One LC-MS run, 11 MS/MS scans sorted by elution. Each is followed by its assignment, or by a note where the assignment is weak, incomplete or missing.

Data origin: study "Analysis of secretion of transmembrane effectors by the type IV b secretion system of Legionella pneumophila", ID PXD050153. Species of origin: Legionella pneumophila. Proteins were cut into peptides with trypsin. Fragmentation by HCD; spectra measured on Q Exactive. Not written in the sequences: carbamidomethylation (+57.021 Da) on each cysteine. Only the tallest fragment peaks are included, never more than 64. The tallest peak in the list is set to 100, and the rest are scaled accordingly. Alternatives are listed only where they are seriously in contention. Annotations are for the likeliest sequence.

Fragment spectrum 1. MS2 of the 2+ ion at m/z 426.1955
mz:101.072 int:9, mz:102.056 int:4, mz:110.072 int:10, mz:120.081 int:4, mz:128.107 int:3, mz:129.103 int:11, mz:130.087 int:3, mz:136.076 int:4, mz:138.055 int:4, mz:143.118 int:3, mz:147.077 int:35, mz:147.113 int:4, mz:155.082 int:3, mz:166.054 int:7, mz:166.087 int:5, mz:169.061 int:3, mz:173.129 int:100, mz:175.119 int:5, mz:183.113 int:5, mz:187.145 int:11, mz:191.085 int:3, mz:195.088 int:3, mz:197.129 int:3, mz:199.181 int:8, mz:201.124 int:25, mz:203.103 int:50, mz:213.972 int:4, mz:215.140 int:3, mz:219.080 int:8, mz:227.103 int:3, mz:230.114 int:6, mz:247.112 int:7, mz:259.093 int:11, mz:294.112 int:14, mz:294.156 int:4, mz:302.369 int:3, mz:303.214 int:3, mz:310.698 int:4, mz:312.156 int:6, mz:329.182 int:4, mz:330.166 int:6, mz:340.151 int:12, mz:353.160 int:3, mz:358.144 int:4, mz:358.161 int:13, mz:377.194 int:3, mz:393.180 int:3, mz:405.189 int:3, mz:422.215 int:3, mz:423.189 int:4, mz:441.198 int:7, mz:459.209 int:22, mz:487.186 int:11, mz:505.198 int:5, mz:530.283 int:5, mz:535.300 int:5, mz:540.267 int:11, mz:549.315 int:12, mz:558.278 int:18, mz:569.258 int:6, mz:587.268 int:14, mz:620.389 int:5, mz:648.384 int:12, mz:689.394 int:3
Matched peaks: 147.08 = y2 +AG, 294.11 = y3 +M[Oxidation], 393.18 = y4 +V, 201.12 = b2 +TV, 330.17 = b3 +E, 459.21 = b4 +E, 558.28 = b5 +V, 230.11 = y3-64, 329.18 = y4-64, 587.27 = y6-64, 183.11 = b2-18, 312.16 = b3-18, 441.20 = b4-18, 540.27 = b5-18, 173.13 = a2, 530.28 = a5, 191.09 = int. M[Oxidation]A-28, 219.08 = int. M[Oxidation]A, 247.11 = int. VM[Oxidation], 259.09 = int. EE, 340.15 = int. VEE-18, 358.16 = int. VEE, 505.20 = int. EEVM[Oxidation], 102.06 = imm E
Proposed peptide: TVEEVM[Oxidation]AG
Confidence: probable
Close rivals: none
PTMs: oxidation on M6; Calculated monoisotopic mass: 850.3742 Da

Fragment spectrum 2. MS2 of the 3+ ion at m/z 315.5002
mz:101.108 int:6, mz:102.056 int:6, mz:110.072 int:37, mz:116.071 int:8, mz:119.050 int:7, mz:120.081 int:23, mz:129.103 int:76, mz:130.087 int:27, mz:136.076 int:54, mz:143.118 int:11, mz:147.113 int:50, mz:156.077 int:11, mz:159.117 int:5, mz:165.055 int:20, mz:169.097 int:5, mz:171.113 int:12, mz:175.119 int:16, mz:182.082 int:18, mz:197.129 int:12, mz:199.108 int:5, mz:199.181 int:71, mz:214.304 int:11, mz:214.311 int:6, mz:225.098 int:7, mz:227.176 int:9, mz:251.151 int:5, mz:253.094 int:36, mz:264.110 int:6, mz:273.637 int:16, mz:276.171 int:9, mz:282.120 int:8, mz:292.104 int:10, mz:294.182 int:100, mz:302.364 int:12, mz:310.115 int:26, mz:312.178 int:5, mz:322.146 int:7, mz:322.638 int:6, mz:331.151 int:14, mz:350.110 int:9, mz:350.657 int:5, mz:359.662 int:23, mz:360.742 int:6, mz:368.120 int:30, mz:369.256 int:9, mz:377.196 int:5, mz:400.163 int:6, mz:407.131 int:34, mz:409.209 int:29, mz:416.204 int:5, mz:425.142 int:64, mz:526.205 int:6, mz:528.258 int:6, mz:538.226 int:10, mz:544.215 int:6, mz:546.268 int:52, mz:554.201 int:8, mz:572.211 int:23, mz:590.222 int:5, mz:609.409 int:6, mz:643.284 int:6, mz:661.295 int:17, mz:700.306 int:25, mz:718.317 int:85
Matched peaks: none
Proposed peptide: unknown

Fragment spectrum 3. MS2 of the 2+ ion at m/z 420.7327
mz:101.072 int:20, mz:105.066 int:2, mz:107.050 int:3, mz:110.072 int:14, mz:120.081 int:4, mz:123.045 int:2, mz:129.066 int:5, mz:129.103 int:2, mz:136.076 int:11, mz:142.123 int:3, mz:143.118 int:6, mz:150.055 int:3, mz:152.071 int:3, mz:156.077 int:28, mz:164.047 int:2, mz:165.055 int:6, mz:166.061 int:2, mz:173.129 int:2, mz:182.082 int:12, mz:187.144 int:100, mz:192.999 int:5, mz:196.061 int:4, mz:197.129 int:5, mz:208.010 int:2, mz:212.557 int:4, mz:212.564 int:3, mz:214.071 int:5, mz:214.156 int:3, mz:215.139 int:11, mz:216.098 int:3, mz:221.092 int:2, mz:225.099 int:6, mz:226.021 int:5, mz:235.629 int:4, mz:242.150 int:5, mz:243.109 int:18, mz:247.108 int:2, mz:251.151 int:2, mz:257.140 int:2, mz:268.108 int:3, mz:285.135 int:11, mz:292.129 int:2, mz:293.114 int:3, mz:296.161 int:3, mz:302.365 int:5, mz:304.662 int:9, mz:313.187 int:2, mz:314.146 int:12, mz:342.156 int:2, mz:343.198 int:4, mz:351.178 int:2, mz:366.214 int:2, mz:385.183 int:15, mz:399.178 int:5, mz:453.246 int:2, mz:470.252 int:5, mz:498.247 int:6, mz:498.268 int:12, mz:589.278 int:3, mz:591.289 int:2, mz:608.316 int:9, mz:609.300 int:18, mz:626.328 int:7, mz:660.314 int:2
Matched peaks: none
Proposed peptide: none found

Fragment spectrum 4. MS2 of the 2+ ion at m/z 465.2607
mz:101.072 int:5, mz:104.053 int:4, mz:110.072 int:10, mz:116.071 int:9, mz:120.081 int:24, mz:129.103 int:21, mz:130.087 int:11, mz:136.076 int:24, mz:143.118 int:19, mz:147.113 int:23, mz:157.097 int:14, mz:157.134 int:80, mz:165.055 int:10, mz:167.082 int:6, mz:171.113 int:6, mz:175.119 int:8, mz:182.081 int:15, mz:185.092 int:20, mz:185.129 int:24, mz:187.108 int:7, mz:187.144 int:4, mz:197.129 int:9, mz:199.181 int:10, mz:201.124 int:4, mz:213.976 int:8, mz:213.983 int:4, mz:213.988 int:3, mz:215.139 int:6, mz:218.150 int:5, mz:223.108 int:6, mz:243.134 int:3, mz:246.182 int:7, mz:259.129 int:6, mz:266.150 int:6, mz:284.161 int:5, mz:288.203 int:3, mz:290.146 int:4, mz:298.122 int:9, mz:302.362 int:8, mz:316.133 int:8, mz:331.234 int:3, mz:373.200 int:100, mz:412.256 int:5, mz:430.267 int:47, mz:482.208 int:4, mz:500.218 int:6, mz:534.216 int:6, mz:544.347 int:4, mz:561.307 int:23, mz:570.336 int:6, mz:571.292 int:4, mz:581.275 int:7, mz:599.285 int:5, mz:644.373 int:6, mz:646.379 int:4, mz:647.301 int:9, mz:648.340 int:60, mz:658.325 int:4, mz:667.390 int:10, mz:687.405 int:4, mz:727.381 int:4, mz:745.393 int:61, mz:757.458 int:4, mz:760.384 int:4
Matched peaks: 147.11 = y1 +K, 246.18 = y2 +V, 430.27 = y4 +PS, 561.31 = y5 +M, 648.34 = y6 +S, 745.39 = y7 +P, 373.20 = y7^2, 185.13 = b2 +AL, 129.10 = y1-18, 130.09 = y1-17, 412.26 = y4-18, 727.38 = y7-18, 157.13 = a2, 157.10 = int. PS-28, 167.08 = int. PS-18, 185.09 = int. PS, 187.11 = int. SV, 266.15 = int. PSV-18, 284.16 = int. PSV, 298.12 = int. PSM-18, 316.13 = int. PSM, 500.22 = int. PSMPS, 599.29 = int. PSMPSV, 104.05 = imm M
Proposed peptide: ALPSMPSVK
Confidence: probable
Close rivals: none
PTMs: none; Calculated monoisotopic mass: 928.5052 Da

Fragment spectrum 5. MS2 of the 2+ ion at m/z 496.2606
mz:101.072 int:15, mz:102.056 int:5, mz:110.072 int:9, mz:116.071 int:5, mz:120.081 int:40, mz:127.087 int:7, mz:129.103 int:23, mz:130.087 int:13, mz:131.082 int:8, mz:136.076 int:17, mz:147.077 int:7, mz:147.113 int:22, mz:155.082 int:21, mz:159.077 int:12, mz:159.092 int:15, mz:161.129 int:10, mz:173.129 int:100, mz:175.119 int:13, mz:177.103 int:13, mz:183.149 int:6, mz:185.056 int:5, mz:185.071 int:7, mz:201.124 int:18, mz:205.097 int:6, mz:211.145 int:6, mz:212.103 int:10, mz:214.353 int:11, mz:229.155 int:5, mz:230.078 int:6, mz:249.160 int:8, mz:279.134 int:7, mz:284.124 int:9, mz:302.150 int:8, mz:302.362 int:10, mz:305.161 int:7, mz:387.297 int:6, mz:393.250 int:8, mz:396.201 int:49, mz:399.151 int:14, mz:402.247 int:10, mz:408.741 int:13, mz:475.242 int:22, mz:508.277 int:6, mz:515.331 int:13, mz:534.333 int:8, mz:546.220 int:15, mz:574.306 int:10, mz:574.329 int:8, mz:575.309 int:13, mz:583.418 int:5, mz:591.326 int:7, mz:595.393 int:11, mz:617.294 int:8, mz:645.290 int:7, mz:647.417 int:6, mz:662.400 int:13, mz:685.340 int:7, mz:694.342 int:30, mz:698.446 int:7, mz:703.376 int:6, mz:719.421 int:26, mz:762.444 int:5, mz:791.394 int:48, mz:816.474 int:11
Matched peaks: 147.11 = y1 +K, 393.25 = y3 +FV, 508.28 = y4 +D, 694.34 = y6 +GE, 791.39 = y7 +P, 396.20 = y7^2, 201.12 = b2 +SI, 129.10 = y1-18, 130.09 = y1-17, 229.16 = y2-17, 173.13 = a2, 284.12 = int. PGE, 399.15 = int. PGED, 546.22 = int. PGEDF, 645.29 = int. PGEDFV, 102.06 = imm E, 120.08 = imm F
Proposed peptide: SIPGEDFVK
Confidence: favoured
Close rivals: none

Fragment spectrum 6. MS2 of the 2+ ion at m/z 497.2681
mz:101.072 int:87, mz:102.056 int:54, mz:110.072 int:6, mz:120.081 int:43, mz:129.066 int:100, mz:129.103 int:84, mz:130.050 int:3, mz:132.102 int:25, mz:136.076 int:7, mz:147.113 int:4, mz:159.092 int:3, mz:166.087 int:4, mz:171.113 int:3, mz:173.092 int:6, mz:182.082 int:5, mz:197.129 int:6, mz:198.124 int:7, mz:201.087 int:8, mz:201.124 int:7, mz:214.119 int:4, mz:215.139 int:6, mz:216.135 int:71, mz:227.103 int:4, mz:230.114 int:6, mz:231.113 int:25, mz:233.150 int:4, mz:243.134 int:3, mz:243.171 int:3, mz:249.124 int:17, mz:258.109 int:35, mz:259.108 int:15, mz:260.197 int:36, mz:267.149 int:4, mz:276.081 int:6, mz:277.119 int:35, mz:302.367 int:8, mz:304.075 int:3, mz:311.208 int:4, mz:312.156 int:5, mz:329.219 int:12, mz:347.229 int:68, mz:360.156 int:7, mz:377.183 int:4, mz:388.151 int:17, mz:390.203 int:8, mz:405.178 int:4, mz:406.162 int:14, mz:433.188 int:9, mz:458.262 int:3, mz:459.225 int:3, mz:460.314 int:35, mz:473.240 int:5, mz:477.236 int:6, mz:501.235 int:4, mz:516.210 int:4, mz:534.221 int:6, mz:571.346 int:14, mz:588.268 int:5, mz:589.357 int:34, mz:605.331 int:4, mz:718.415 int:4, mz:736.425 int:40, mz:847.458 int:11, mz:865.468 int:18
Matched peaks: none
Proposed peptide: not identified

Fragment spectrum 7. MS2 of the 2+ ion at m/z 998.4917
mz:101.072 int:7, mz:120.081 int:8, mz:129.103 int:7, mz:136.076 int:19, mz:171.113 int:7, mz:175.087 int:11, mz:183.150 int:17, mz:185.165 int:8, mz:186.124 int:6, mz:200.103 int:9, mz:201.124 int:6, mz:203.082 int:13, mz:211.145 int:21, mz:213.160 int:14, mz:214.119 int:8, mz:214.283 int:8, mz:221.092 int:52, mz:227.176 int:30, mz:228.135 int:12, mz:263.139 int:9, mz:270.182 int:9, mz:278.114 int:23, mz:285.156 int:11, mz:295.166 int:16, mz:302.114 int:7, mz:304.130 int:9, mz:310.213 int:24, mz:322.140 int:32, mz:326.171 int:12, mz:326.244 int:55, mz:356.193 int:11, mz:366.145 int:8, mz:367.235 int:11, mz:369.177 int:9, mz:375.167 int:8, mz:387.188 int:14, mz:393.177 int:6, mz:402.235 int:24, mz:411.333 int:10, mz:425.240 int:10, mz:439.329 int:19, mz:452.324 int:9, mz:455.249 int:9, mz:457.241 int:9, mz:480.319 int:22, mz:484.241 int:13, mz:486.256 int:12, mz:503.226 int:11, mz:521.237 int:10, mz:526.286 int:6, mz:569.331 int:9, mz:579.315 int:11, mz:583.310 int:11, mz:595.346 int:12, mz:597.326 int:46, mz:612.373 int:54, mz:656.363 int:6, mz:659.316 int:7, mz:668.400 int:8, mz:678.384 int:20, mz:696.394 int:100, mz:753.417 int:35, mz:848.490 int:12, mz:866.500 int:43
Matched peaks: none
Proposed peptide: unidentified

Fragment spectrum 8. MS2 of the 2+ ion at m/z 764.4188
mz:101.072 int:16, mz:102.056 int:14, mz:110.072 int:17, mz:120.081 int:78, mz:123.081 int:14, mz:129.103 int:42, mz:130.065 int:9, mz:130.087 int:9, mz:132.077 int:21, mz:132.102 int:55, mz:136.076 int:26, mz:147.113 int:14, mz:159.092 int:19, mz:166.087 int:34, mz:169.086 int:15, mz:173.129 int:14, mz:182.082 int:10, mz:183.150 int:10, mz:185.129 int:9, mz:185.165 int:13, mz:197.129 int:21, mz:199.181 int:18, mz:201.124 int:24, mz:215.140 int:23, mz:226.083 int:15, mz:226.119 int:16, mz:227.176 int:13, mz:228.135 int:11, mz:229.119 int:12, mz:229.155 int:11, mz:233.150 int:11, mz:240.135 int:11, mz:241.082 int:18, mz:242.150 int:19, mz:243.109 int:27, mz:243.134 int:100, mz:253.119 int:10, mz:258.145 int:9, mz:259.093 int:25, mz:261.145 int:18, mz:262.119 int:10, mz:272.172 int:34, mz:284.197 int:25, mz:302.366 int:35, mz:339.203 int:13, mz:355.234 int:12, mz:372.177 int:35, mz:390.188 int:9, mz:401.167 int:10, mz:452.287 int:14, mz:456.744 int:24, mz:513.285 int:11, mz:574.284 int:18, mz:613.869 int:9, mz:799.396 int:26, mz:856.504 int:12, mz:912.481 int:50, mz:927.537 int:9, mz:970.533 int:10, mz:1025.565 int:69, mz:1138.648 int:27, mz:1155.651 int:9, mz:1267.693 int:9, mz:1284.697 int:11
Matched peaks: none
Proposed peptide: no reliable match

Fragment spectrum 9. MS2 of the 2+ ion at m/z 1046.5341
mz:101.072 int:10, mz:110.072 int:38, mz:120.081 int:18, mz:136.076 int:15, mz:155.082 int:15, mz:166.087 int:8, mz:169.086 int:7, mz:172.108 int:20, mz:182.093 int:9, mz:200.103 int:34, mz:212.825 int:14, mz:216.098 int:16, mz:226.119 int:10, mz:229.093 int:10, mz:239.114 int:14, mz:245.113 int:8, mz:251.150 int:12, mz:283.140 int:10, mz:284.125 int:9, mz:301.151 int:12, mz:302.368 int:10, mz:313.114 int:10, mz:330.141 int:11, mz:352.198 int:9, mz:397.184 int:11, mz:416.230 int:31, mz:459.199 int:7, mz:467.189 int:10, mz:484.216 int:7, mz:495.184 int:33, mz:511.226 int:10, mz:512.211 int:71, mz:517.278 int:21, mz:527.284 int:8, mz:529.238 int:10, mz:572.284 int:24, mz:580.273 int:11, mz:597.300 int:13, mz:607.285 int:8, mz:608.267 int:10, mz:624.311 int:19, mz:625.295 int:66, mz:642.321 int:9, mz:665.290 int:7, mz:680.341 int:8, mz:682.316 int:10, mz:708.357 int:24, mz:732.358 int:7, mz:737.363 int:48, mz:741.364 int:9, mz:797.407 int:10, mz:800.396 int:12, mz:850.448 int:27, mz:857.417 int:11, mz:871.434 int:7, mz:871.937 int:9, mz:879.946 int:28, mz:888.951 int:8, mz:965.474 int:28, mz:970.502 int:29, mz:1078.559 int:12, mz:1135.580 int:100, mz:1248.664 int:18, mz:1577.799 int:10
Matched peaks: none
Proposed peptide: unidentified

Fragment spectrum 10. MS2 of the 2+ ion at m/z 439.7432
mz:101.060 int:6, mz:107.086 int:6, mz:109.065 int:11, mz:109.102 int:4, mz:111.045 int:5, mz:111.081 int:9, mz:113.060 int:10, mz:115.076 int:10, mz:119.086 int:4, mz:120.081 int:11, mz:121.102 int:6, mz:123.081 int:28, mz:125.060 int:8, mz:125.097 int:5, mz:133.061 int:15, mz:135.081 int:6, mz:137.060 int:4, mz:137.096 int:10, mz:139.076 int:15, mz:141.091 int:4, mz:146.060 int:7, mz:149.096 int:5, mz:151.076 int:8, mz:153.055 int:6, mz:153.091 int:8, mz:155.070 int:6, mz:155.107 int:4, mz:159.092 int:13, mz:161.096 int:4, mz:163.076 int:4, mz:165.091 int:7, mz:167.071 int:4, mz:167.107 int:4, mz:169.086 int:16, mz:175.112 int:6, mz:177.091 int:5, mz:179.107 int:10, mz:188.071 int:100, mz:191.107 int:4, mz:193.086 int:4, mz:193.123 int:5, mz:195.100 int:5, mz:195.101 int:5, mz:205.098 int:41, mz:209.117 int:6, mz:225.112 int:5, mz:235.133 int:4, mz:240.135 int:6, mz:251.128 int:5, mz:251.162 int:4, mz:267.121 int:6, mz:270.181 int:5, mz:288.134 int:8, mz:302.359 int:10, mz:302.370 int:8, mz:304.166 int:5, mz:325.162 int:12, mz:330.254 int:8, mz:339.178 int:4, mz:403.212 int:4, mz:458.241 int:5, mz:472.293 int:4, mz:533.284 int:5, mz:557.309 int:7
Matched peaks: none
Proposed peptide: unidentified

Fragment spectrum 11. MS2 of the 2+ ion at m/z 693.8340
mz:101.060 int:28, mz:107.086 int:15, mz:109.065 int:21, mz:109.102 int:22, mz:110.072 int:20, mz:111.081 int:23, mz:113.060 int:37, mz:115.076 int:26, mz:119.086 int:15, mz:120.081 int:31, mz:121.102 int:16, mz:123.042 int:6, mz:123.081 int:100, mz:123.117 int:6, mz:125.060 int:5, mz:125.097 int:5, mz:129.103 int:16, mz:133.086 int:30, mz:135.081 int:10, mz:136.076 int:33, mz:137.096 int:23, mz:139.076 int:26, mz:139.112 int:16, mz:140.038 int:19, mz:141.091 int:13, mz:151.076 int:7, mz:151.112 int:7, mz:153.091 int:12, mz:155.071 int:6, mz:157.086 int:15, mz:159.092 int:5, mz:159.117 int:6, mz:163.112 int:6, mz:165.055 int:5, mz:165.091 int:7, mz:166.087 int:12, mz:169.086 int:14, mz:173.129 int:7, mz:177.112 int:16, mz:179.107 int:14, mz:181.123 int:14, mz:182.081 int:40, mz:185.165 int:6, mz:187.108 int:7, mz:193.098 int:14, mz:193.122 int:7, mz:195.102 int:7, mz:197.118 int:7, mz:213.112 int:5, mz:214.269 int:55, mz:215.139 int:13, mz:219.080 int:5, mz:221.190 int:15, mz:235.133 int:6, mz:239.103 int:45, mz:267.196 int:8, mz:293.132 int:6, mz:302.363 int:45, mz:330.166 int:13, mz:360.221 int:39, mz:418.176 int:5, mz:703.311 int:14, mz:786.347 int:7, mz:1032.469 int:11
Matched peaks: none
Proposed peptide: none found